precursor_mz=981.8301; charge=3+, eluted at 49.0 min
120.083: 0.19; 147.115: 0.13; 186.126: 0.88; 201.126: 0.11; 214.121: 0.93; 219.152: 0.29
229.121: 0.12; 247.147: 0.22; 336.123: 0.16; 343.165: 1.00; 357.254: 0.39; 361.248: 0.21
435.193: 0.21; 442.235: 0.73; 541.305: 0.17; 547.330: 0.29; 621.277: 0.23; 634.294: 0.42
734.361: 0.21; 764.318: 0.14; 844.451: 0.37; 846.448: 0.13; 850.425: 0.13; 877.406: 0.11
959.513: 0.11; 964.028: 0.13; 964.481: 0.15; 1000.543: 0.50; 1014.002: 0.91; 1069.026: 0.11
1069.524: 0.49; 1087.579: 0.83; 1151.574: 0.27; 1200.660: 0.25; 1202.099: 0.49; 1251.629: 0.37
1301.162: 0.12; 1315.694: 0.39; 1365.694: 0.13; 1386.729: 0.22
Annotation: 147.115 (y1) | 959.513 (y8) | 850.425 (y15 2+) | 1014.002 (y18 2+) | 1151.574 (y20 2+) | 1202.099 (y21 2+) | 1251.629 (y22 2+) | 1301.162 (y23 2+) | 1365.694 (y24 2+) | 214.121 (b2) | 343.165 (b3) | 442.235 (b4) | 541.305 (b5) | 201.126 (y2-NH3) | 1069.026 (y19-H2O 2+) | 1069.524 (y19-NH3 2+) | 186.126 (a2) | 229.121 (int VE) | 120.083 (immonium F)
Top candidate: NVEVVTFQPTEGPDDLDKHYQEALAK - 90%
Elemental formula: C130H199N33O45 | Precursor mass error: +13.1 ppm | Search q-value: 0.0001

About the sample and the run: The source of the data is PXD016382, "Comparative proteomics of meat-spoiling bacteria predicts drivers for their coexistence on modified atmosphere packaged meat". Recorded for this sample: material: bacterial cells; medium: meat simulation medium; time: exponential growth phase. Protein cleavage by trypsin. How were the spectra acquired? On Q Exactive HF-X, using HCD.